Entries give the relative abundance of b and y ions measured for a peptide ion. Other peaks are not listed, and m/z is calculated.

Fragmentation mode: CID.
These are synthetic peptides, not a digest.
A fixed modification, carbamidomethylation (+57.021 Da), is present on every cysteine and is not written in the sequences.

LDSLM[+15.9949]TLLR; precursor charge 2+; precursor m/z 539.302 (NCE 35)
| 175.1190 | 16 | [y1];
| 229.1183 | 31 | [b2];
| 288.2030 | 37 | [y2];
| 316.1503 | 12 | [b3];
| 325.1887 | 2 | [y5++];
| 381.7307 | 3 | [y6++];
| 401.2871 | 19 | [y3];
| 425.2468 | 49 | [y7++];
| 429.2344 | 8 | [b4];
| 482.7602 | 6 | [y8++];
| 502.3347 | 48 | [y4];
| 576.2698 | 14 | [b5];
| 649.3702 | 76 | [y5];
| 677.3174 | 4 | [b6];
| 762.4542 | 20 | [y6];
| 790.4015 | 13 | [b7];
| 849.4863 | 100 | [y7];
| 903.4856 | 19 | [b8];
| 964.5132 | 15 | [y8]

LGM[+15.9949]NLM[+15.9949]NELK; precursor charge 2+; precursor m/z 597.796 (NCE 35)
| 260.1969 | 30 | [y2];
| 318.1482 | 13 | [b3];
| 389.2395 | 11 | [y3];
| 432.1911 | 12 | [b4];
| 439.2260 | 1 | [y7++];
| 503.2824 | 51 | [y4];
| 512.7437 | 99 | [y8++];
| 541.2545 | 47 | [y9++];
| 545.2752 | 25 | [b5];
| 650.3178 | 100 | [y5];
| 692.3106 | 15 | [b6];
| 763.4019 | 37 | [y6];
| 806.3535 | 6 | [b7];
| 877.4448 | 82 | [y7];
| 935.3961 | 22 | [b8];
| 1024.4802 | 7 | [y8];
| 1048.4802 | 22 | [b9];
| 1081.5016 | 14 | [y9]

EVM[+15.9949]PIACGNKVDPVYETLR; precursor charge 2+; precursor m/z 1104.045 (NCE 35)
| 681.3566 | 4 | [y5];
| 775.8852 | 2 | [y13++];
| 811.4037 | 4 | [y14++];
| 877.4778 | 100 | [y7];
| 916.4722 | 30 | [y16++];
| 989.9899 | 13 | [y17++];
| 992.5048 | 17 | [y8];
| 1039.5240 | 20 | [y18++];
| 1091.5731 | 9 | [y9];
| 1215.5861 | 4 | [b11];
| 1219.6681 | 4 | [y10];
| 1330.6130 | 41 | [b12];
| 1333.7111 | 4 | [y11];
| 1390.7325 | 11 | [y12];
| 1550.7632 | 11 | [y13];
| 1621.8003 | 11 | [y14];
| 1831.9371 | 4 | [y16]

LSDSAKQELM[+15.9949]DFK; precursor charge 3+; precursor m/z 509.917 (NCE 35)
| 201.1234 | 8 | [b2];
| 294.1812 | 13 | [y2];
| 316.1503 | 2 | [b3];
| 403.1823 | 1 | [b4];
| 409.2082 | 1 | [y3];
| 430.2114 | 2 | [b8++];
| 463.7180 | 1 | [y7++];
| 474.2195 | 2 | [b5];
| 486.7535 | 3 | [b9++];
| 527.7655 | 3 | [y8++];
| 556.2436 | 3 | [y4];
| 563.2841 | 6 | [y9++];
| 606.8001 | 13 | [y10++];
| 617.7846 | 24 | [b11++];
| 664.3135 | 100 | [y11++];
| 669.3276 | 2 | [y5];
| 707.8296 | 60 | [y12++];
| 798.3702 | 1 | [y6]

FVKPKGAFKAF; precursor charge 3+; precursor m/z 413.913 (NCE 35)
| 166.0863 | 9 | [y1];
| 237.1234 | 4 | [y2];
| 247.1441 | 10 | [b2];
| 300.6970 | 12 | [b5++];
| 320.6763 | 2 | [y6++];
| 365.2183 | 9 | [y3];
| 384.7238 | 2 | [y7++];
| 433.2502 | 13 | [y8++];
| 497.2976 | 100 | [y9++];
| 502.3080 | 10 | [b9++];
| 512.2867 | 11 | [y4];
| 537.8266 | 22 | [b10++];
| 546.8318 | 40 | [y10++];
| 583.3239 | 2 | [y5];
| 600.3868 | 4 | [b5];
| 640.3453 | 11 | [y6];
| 865.4930 | 4 | [y8]

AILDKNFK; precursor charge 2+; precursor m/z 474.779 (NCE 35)
| 147.1128 | 1 | [y1];
| 185.1284 | 22 | [b2];
| 268.6632 | 2 | [y4++];
| 271.1708 | 1 | [b5++];
| 294.1812 | 3 | [y2];
| 298.2125 | 4 | [b3];
| 326.1767 | 1 | [y5++];
| 328.1923 | 1 | [b6++];
| 382.7187 | 100 | [y6++];
| 401.7265 | 2 | [b7++];
| 408.2242 | 10 | [y3];
| 413.2395 | 8 | [b4];
| 439.2607 | 26 | [y7++];
| 536.3191 | 23 | [y4];
| 541.3344 | 2 | [b5];
| 651.3461 | 41 | [y5];
| 655.3774 | 3 | [b6];
| 764.4301 | 92 | [y6];
| 802.4457 | 4 | [b7]